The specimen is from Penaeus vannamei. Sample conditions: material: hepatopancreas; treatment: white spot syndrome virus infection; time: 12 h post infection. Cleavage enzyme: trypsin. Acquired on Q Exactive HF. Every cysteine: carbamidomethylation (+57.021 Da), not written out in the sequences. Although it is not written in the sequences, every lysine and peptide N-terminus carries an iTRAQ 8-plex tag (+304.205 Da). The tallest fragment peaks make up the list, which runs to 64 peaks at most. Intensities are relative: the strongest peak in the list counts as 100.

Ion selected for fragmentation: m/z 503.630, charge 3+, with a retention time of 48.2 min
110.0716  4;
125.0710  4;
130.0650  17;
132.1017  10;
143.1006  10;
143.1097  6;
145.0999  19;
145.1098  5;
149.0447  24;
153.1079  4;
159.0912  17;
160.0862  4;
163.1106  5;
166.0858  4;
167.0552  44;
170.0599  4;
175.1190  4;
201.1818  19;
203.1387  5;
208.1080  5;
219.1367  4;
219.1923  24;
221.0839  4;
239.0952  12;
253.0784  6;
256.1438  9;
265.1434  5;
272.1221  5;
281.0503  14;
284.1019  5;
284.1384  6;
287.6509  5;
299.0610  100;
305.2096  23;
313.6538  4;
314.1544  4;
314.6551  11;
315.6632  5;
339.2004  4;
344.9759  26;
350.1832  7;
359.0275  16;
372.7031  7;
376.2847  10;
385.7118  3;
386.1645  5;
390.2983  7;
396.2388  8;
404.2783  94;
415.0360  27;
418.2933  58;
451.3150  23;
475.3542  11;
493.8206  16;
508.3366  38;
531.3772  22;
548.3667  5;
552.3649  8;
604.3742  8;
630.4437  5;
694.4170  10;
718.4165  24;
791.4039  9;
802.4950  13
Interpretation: LWNPWGK
Confidence: 99%
Calculated mass: 1507.8761 Da; Matched intensity: 24%; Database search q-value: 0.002; Protein's organism: Penaeus vannamei; Neutral mass: 1507.868 Da
Ions assigned:
| m/z | ion |
|---|---|
| 159.0912 | imm(W) |
| 305.2096 | intact tag |
| 339.2004 | y3-NH3²⁺ |
| 390.2983 | a1 |
| 396.2388 | y4²⁺ |
| 418.2933 | b1 |
| 451.3150 | y1 |
| 508.3366 | y2 |
| 604.3742 | b2 |
| 694.4170 | y3 |
| 718.4165 | b3 |